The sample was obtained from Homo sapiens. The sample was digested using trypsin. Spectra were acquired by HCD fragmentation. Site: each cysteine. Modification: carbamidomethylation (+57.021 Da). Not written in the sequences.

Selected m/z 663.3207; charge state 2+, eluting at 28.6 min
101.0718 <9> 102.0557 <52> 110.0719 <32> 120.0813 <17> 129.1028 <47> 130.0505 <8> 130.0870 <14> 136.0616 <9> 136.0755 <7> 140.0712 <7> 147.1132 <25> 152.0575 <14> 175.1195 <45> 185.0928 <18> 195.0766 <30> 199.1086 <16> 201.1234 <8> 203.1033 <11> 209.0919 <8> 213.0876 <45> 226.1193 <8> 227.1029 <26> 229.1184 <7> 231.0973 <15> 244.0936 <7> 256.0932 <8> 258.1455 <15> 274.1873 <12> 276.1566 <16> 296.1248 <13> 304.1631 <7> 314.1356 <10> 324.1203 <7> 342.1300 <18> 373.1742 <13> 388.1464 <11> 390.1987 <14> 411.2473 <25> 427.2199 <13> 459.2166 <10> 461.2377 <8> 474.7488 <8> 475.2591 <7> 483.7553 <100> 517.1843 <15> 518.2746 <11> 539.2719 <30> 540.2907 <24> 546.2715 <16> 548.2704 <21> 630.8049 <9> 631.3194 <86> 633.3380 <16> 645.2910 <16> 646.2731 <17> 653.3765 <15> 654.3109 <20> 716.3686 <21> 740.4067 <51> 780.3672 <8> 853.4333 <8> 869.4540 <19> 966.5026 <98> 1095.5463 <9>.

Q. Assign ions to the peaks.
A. 102.0557 = a1, 110.0719 = H immonium, 175.1195 = y1, 199.1086 = int EP-CO, 201.1234 = int SL, 203.1033 = a2, 209.0919 = int EP-H2O, 213.0876 = b2-H2O, 227.1029 = int EP, 231.0973 = b2, 274.1873 = y2, 296.1248 = int PES-H2O, 314.1356 = int PES, 342.1300 = b3-H2O, 411.2473 = y3, 427.2199 = int PESL, 474.7488 = y8-H2O(2+), 483.7553 = y8(2+), 539.2719 = y9-H2O(2+), 540.2907 = y4, 653.3765 = y5, 654.3109 = prec-H2O(2+), 740.4067 = y6, 869.4540 = y7, 966.5026 = y8, 1095.5463 = y9

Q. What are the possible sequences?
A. ETEPESLEHVR, probability 0.99

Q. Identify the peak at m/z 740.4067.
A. m/z 740.4067 = y6; the last 6 residues (SLEHVR), charge 1+.

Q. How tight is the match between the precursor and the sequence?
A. Error +0.7 ppm vs. calculated m/z 663.3202.